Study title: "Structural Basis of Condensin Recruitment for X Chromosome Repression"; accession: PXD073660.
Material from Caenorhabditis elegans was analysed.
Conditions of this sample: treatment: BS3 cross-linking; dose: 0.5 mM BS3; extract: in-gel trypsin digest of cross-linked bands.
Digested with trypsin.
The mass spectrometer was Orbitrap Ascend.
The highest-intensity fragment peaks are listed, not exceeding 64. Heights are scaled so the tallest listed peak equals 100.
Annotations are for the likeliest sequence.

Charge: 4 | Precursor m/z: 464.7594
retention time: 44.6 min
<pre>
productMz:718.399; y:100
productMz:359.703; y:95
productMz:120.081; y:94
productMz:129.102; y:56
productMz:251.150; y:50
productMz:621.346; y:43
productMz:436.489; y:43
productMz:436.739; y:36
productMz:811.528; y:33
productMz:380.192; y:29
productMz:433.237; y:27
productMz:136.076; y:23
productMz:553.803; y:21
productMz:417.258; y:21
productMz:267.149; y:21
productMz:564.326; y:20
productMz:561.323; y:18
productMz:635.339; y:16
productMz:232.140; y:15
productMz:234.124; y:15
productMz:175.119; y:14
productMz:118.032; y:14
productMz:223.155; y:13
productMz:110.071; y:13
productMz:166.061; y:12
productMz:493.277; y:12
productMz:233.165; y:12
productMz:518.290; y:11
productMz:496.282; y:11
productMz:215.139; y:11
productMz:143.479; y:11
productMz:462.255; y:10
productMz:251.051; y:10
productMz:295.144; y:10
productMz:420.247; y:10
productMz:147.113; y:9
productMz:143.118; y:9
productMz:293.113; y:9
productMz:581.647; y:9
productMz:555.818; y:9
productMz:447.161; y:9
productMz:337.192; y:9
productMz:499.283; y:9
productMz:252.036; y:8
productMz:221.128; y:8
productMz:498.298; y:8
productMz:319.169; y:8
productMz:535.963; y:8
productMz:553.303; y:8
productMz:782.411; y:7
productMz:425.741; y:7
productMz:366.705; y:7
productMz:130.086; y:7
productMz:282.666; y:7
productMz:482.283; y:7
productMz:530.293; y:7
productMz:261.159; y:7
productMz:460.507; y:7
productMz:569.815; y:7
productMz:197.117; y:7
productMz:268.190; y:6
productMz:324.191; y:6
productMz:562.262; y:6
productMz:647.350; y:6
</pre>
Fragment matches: imm(H) = 110.071, imm(F) = 120.081, y1 = 175.119, a2 = 223.155, y2 = 232.140, internal LF-CO = 233.165, b2 = 251.150, internal LF = 261.159, y4++ = 282.666, y6++ = 359.703, b6-H2O++ = 366.705, b3 = 380.192, y3 = 417.258, y7++ = 433.237, y15++++ = 436.489, y15++++ iso1 = 436.739, precursor-NH3++++ = 460.507, b4 = 493.277, b9++ = 496.282, y9++ = 518.290, y14+++ = 535.963, y10++ = 553.803, y4 = 564.326, b10++ = 569.815, y15+++ = 581.647, y5 = 621.346, y6 = 718.399
Top candidate: LHELKEAGLFPGFK(+57.02)GR (90%)
Chemical formula: C86H134N24O22; Monoisotopic mass: 1855.0105 Da; Explained intensity: 63%; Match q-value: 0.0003; Observed mass: 1855.008 Da; Order taken from the database: K5-E6, G8-L9